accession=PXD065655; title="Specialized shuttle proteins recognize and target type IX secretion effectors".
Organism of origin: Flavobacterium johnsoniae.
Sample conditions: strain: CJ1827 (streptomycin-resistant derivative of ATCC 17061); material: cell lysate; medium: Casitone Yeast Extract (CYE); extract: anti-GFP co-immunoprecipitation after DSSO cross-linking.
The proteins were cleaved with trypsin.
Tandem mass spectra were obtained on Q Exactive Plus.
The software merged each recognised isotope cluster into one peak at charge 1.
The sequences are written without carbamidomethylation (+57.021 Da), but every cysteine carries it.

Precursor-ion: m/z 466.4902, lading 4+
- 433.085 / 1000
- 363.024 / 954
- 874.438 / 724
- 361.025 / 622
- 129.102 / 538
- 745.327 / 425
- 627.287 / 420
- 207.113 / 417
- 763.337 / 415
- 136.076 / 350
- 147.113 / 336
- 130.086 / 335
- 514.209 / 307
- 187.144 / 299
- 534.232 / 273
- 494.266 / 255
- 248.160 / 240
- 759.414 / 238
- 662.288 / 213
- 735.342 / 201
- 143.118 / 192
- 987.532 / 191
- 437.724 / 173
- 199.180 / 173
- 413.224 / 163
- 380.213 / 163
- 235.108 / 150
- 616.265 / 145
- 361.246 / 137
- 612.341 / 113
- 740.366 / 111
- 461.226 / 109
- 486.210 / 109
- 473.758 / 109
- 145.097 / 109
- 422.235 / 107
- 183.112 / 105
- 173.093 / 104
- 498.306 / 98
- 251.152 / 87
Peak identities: y1 +K at 147.11, y2 +T at 248.16, y3 +I at 361.25, y4 +H at 498.31, y5 +N at 612.34, y6 +F at 759.41, y6^2 at 380.21, y7 +D at 874.44, y7^2 at 437.72, y8 +I at 987.53, y8^2 at 494.27, b4 at 534.23, b5 +Q at 662.29, b6 +T at 763.34, y1-H2O at 129.10, y1-NH3 at 130.09, b6-H2O at 745.33, a2 at 235.11, a6 at 735.34
First choice: FDRDQTIIDFNHITK [99%]
Mods: none
Chemical formula: C83H127N23O26
Explained intensity: 47%
Bonds covered: 11 of 14
Precursor neutral mass: 1861.932 Da